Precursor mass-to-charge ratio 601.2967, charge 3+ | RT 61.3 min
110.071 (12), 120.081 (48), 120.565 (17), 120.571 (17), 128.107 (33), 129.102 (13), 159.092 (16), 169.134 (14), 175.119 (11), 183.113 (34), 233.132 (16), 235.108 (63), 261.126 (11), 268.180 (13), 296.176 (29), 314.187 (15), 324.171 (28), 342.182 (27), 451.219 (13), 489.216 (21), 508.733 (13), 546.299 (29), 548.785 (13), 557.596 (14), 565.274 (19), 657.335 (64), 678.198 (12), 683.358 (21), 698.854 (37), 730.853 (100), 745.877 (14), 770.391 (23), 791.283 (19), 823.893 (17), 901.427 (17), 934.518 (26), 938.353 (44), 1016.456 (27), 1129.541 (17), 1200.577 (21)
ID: [+42.0106]-LWM[+15.9949]IALDMSHGINSR
Confidence: 70%
Precursor neutral mass: 1800.868 Da
Ion assignments:
110.071 12 immonium H
120.081 48 ?
120.565 17 ?
120.571 17 ?
128.107 33 a1
129.102 13 ?
159.092 16 immonium W
169.134 14 ?
175.119 11 y1
183.113 34 ?
233.132 16 int M[+15.9949]I-CO
235.108 63 ?
261.126 11 int M[+15.9949]I
268.180 13 ?
296.176 29 ?
314.187 15 a2
324.171 28 b2-H2O
342.182 27 b2
451.219 13 y8++
489.216 21 b3
508.733 13 y9++
546.299 29 y5
548.785 13 ?
557.596 14 ?
565.274 19 y10++
657.335 64 y12++
678.198 12 ?
683.358 21 y6
698.854 37 y13-CH4SO++
730.853 100 y13++
745.877 14 ?
770.391 23 y7
791.283 19 ?
823.893 17 y14++
901.427 17 y8
934.518 26 ?
938.353 44 ?
1016.456 27 y9
1129.541 17 y10
1200.577 21 y11

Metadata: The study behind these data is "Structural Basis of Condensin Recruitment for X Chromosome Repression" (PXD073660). Species of origin: Caenorhabditis elegans. Sample conditions: treatment: BS3 cross-linking; dose: 0.5 mM BS3; extract: in-gel trypsin digest of cross-linked bands. The peptides come from proteins digested with trypsin. Instrument of acquisition: Orbitrap Ascend.